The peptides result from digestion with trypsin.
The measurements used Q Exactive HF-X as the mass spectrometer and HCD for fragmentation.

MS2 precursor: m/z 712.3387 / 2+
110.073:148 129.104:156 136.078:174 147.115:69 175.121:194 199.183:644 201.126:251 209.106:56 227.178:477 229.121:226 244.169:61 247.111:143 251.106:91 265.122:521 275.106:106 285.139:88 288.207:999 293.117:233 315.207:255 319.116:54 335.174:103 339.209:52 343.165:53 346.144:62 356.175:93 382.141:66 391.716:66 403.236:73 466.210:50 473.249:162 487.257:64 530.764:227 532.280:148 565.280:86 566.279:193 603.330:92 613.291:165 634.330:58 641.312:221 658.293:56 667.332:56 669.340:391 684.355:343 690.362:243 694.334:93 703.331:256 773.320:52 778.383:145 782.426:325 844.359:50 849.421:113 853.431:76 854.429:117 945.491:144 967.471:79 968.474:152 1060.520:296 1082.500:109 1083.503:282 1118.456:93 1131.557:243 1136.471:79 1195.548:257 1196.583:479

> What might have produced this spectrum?
- EYAN[Deamidated]YLHEDLR | very strong, 99%

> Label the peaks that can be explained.
immonium H 110.073 | immonium Y 136.078 | y1 175.121 | int DL-CO 201.126 | int DL 229.121 | a2 265.122 | b2-H2O 275.106 | y2 288.207 | b2 293.117 | y5²⁺ 335.174 | b3-H2O 346.144 | int HED 382.141 | y6²⁺ 391.716 | y3 403.236 | y7²⁺ 473.249 | y8²⁺ 530.764 | y4 532.280 | y9²⁺ 566.279 | y5 669.340 | precursor-H2O²⁺ 703.331 | y6 782.426 | y7 945.491 | y8 1060.520 | b9-H2O 1118.456 | y9 1131.557 | b9 1136.471

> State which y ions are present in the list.
y1, y2, y3, y4, y5, y6, y7, y8 and y9.

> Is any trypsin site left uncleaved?
No.

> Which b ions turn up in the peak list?
b2 and b9.